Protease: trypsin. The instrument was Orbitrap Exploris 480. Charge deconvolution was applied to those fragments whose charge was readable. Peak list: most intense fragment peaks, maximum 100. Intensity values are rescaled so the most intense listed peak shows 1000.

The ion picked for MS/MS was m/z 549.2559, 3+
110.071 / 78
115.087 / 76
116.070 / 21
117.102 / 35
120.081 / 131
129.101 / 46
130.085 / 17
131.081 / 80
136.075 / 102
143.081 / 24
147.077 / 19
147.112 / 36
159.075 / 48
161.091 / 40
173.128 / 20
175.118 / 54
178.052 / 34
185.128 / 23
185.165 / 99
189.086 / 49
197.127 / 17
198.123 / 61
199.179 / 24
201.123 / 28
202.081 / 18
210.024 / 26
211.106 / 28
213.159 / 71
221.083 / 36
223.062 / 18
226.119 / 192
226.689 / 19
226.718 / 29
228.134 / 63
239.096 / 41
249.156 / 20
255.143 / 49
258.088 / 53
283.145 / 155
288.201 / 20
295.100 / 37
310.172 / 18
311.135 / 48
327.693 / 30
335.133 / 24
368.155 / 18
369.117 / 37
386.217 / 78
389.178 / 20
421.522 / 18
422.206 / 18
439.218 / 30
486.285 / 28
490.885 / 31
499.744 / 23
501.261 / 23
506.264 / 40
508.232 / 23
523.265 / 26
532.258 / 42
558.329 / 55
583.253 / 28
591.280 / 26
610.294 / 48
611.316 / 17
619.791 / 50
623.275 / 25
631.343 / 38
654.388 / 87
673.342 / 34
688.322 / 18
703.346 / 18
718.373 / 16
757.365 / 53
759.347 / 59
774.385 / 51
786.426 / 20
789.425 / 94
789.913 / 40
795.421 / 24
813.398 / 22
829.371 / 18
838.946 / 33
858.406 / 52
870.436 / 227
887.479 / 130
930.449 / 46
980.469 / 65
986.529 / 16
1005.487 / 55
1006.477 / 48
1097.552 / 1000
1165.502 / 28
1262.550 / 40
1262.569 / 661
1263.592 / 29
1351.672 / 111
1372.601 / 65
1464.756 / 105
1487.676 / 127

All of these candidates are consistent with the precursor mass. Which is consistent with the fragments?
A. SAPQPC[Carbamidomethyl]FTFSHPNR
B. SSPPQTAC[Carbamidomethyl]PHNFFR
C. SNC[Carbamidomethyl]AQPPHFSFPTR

The peptide is SAPQPC[Carbamidomethyl]FTFSHPNR (A).

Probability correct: 0.99
Explained peaks:
immonium H: 110.07
immonium F: 120.08
a2+: 131.08
b2+: 159.08
y1+: 175.12
a3+: 228.13
y3+: 386.22
y4+: 523.27
y9++: 583.25
y5+: 610.29
y10-NH3++: 623.28
y6+: 757.37
y7+: 858.41
y8+: 1005.49
y9+: 1165.50
y10+: 1262.57
y11-H2O+: 1372.60
y12+: 1487.68